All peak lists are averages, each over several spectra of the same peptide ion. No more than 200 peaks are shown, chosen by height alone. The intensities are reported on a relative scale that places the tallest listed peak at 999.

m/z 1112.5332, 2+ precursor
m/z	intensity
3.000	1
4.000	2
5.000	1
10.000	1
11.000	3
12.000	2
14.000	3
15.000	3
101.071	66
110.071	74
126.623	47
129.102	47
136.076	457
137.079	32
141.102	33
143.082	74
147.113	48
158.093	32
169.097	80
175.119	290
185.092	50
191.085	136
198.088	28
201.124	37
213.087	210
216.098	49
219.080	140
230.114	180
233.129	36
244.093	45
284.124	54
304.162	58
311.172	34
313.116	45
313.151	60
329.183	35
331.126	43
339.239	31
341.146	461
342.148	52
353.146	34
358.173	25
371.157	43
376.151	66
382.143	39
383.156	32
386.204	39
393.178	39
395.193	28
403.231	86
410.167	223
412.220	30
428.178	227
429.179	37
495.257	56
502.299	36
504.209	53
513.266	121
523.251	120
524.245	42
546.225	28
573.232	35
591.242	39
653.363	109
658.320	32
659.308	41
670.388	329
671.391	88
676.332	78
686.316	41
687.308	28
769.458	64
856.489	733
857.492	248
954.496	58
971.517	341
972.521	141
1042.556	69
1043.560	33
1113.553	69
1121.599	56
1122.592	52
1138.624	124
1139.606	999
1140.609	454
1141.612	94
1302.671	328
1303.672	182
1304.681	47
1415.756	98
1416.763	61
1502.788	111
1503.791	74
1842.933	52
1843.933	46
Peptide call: SMYPDQSLYPAN(+0.98)SVPAVVER (99%)
PTMs: deamidation on N12
Monoisotopic mass: 2223.0518 Da
Protein: Isocitrate lyase (aceA, P0A9G6)
Protein's organism: Escherichia coli
Residues whose order the peaks leave open: S1-M2, P4-Q6, P15-A16
Peaks accounted for: y1 at 175.119, y2 at 304.162, y3 at 403.231, y4 at 502.299, y6 at 670.388, y7 at 769.458, y8 at 856.489, y9 at 971.517, y10 at 1042.556, y11 at 1139.606, y12 at 1302.671, y13 at 1415.756, y14 at 1502.788, y17 at 1842.933, b2 at 219.080, b3 at 382.143, y1-NH3 at 158.093, y3-NH3 at 386.204, y6-NH3 at 653.363, y9-NH3 at 954.496, y10-NH3²⁺ at 513.266, y11-H2O at 1121.599, a2 at 191.085, internal-PA-CO at 141.102, internal-PA at 169.097, internal-PD-CO at 185.092, internal-QS-H2O at 198.088, internal-SL at 201.124, internal-PD at 213.087, internal-QS at 216.098, internal-DQ at 244.093, internal-PAN(+0.98) at 284.124, internal-QSL-H2O at 311.172, internal-DQS-H2O at 313.116, internal-QSL at 329.183, internal-DQS at 331.126, internal-PDQ at 341.146, internal-PAN(+0.98)S at 371.157, internal-YPD at 376.151, internal-PDQS at 428.178, internal-YPDQ at 504.209, imm Q at 101.071, imm Y at 136.076, imm Y isotope at 137.079, internal-PDQ isotope at 342.148, internal-PDQS isotope at 429.179, y6 isotope at 671.391, y8 isotope at 857.492, y9 isotope at 972.521, y10 isotope at 1043.560, y11-H2O isotope at 1122.592, y11 isotope at 1140.609, y11 2nd isotope at 1141.612, y12 isotope at 1303.672, y12 2nd isotope at 1304.681, y13 isotope at 1416.763, y14 isotope at 1503.791, y17 isotope at 1843.933

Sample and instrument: The sample was prepared from Escherichia coli. Fragmentation used: HCD.